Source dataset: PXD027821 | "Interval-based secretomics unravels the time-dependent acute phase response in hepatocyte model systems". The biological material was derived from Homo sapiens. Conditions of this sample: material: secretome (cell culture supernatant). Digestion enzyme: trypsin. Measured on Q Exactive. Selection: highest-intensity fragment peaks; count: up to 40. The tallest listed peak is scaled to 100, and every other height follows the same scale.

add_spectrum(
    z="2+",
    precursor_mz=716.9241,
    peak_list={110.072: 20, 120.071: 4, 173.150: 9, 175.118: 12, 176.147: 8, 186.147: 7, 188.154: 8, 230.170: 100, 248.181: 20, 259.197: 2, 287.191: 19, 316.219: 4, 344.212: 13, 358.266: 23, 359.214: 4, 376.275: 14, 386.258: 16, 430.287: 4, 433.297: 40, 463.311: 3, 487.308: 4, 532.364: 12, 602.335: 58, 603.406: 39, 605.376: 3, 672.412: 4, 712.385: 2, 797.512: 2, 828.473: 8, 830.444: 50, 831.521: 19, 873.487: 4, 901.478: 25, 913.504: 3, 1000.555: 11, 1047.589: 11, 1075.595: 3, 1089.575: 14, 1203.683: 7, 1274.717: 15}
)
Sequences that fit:
  [TMT6plex]-GVTDLDAVGK[TMT6plex] | 0.99
Calculated mass: 1431.8339 Da
Precursor mass error: -0.2 ppm
Share of listed intensity explained: 72%
Backbone bonds with an ion: 8 of 9
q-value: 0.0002
Source protein: Carboxyl-terminal PDZ ligand of neuronal nitric oxide synthase protein (NOS1AP, O75052)
Stretches of unproven order: L5-D6
Marked peaks: 376.275 -> y1, 433.297 -> y2, 532.364 -> y3, 603.406 -> y4, 831.521 -> y6, 1047.589 -> y8, 287.191 -> b1, 386.258 -> b2, 487.308 -> b3, 602.335 -> b4, 830.444 -> b6, 901.478 -> b7, 1000.555 -> b8, 259.197 -> a1, 358.266 -> a2, 873.487 -> a7, 230.170 -> cleaved tag